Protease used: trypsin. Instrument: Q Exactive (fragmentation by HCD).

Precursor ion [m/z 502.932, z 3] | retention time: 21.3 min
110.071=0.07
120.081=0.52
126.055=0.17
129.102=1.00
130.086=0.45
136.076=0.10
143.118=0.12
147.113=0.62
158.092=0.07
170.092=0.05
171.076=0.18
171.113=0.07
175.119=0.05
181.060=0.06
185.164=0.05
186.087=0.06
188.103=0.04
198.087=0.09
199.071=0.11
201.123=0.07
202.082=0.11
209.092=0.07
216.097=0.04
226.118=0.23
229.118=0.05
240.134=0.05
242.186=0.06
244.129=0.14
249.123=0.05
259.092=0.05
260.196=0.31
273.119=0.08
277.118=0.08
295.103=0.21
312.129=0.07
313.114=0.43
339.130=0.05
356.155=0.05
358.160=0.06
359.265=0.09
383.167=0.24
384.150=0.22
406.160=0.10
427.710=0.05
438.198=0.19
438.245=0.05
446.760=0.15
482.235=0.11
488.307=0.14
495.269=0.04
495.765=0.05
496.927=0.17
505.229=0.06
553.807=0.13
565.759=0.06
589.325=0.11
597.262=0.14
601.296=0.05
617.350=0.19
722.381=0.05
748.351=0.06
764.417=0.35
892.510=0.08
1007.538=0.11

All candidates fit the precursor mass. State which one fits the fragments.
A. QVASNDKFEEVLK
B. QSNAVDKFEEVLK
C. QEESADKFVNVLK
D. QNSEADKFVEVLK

B fits best. Matched b and y ions per candidate: 9 for A, 12 for B, 3 for C and 5 for D.

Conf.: 99%
Fragment annotation: y1-H2O (129.102), y1 (147.113), imm(F) (120.081), y1-NH3 (130.086), b3-NH3 (313.114), y6 (764.417), y2 (260.196), b4-H2O (383.167), b4-NH3 (384.150), y5 (617.350), p-H2O^3 (496.927), y7^2 (446.760), b6-H2O (597.262), y4 (488.307), internal DK (244.129), y9^2 (553.807), internal AV-CO (143.118), b2-NH3 (199.071), b5-H2O (482.235), y8 (1007.538), internal SN (202.082), y10^2 (589.325), internal FEE (406.160), y3 (359.265), b2-H2O (198.087), internal FE (277.118), y7 (892.510), internal SNA (273.119), internal EV-CO (201.123), internal AV (171.113), internal NA-CO (158.092), b3-H2O (312.129), y2-H2O (242.186), internal NA (186.087), internal FEEV (505.229), b10-H2O^2 (565.759), internal EEV (358.160), internal EE (259.092), internal EV (229.118), y8-NH3^2 (495.765), y7-NH3^2 (438.245), internal FE-CO (249.123), a2 (188.103), b2 (216.097), y8-H2O^2 (495.269)